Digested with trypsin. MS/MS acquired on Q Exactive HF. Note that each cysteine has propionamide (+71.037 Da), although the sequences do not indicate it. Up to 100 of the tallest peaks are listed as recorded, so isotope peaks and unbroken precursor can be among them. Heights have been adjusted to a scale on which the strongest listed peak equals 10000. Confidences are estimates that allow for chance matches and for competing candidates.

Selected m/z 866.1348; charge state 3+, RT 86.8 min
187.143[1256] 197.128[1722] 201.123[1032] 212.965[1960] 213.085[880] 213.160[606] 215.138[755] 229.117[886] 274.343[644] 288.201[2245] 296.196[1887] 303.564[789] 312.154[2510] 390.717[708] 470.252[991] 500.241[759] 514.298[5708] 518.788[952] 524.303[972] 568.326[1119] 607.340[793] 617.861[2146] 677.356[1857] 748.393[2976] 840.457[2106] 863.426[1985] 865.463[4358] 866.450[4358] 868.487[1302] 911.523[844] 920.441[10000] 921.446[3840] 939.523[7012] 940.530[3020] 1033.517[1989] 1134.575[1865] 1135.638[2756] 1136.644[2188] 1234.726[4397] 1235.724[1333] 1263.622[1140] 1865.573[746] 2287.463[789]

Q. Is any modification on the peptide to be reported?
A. No, none.

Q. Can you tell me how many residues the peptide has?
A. The peptide is 25 residues long.

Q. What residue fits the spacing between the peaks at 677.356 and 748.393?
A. A difference of 71.037 is observed; it matches alanine (A), residue mass 71.037.

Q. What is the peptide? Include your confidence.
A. APPGFLGSLVPVVVETLGDAYPELR [0.99]

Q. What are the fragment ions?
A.
| m/z | ion |
|---|---|
| 920.441 | y8 |
| 939.523 | b10 |
| 514.298 | y4 |
| 1234.726 | b13 |
| 921.446 | y8+i |
| 940.530 | b10+i |
| 748.393 | y6 |
| 1135.638 | b12 |
| 288.201 | y2 |
| 1136.644 | b12+i |
| 840.457 | b9 |
| 1033.517 | y9 |
| 863.426 | y7 |
| 296.196 | VPV internal |
| 1134.575 | y10 |
| 677.356 | y5 |
| 197.128 | VP internal |
| 1235.724 | b13+i |
| 187.143 | TL-28 internal |
| 1263.622 | y11 |
| 201.123 | SL internal |
| 524.303 | PVVVE internal |
| 229.117 | VE internal |
| 911.523 | a10 |
| 215.138 | TL internal |
| 213.160 | LV internal |